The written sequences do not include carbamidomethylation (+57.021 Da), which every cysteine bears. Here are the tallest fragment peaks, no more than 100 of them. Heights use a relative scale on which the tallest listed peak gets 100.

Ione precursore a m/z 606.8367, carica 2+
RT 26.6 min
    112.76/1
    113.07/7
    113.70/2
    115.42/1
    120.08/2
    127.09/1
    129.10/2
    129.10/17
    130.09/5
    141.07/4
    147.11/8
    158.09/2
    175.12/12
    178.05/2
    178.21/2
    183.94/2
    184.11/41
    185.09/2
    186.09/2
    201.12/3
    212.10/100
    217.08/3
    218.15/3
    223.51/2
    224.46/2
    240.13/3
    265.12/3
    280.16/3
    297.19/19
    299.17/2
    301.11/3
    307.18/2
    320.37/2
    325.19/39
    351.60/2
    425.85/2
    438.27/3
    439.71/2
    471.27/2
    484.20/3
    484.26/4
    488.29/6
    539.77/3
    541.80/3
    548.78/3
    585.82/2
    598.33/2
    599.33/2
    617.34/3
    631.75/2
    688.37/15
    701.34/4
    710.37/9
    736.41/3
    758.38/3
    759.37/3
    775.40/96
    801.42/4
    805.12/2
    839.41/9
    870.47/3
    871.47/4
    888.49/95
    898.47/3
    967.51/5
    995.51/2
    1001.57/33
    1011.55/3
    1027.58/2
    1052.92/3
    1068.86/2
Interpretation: [Delta:H(2)C(2)]-NALLSAENAKR (fairly confident)
Calculated mass: 1211.6622 Da | Intensity explained: 74% | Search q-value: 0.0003 | Source protein: ATP synthase subunit b (atpF, A5FL32) | Protein positions: 48-58 | Protein's organism: Flavobacterium johnsoniae | Order not shown by the fragments: N8-K10
Explained peaks: 113.07 (a1); 141.07 (b1); 158.09 (y1-17); 175.12 (y1); 184.11 (a2); 186.09 (NA internal); 201.12 (LS internal); 212.10 (b2); 297.19 (a3); 307.18 (b3-18); 325.19 (b3); 438.27 (b4); 471.27 (y4-17); 488.29 (y4); 599.33 (y5-18); 617.34 (y5); 688.37 (y6); 775.40 (y7); 888.49 (y8); 1001.57 (y9)

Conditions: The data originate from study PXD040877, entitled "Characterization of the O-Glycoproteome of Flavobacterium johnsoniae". This sample is of Flavobacterium johnsoniae UW101 origin. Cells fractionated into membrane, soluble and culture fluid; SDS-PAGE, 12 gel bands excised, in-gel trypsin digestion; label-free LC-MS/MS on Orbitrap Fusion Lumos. Experimental condition: strain: UW101; extract: SDS-PAGE gel bands, trypsin digest. The protein sample was treated with trypsin for digestion. Mass spectrometer: Orbitrap Fusion Lumos.